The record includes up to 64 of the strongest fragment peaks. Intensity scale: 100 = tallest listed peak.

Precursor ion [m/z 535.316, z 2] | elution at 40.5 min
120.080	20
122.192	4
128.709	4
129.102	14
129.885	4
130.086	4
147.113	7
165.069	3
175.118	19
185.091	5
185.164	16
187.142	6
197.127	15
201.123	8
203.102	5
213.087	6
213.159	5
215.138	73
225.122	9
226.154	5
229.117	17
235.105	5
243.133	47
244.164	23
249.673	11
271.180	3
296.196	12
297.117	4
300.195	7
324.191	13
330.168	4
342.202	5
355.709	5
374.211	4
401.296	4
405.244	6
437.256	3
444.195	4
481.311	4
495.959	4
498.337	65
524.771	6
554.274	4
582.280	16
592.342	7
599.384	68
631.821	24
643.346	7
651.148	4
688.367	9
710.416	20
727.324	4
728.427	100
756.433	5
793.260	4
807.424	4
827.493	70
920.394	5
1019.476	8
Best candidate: ELVETPILR (99%)
Molecular formula: C48H84N12O15 | Explained intensity: 68% | Backbone bonds with an ion: 5 of 8 | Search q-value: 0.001 | Organism: Caenorhabditis elegans | Neutral mass: 1068.617 Da | Stretches of unproven order: E1-L2, P6-L8
Peak annotations: 175.118 (y(1)), 498.337 (y(4)), 249.673 (y(4)^2+), 599.384 (y(5)), 300.195 (y(5)^2+), 728.427 (y(6)), 827.493 (y(7)), 243.133 (b(2)), 342.202 (b(3)), 481.311 (y(4)-17), 710.416 (y(6)-18), 355.709 (y(6)-18^2+), 405.244 (y(7)-18^2+), 225.122 (b(2)-18), 324.191 (b(3)-18), 554.274 (b(5)-18), 215.138 (a(2)), 185.164 (int(LV-28)), 201.123 (int(VE-28)), 213.159 (int(LV)), 229.117 (int(VE))

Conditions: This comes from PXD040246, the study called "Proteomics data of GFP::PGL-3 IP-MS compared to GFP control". The sample was obtained from Caenorhabditis elegans. Experimental condition: material: embryos; treatment: heat stress (26 °C); extract: GFP-Trap immunoprecipitation. Digestion protease: trypsin. Recorded with HCD fragmentation (instrument: Orbitrap Exploris 480).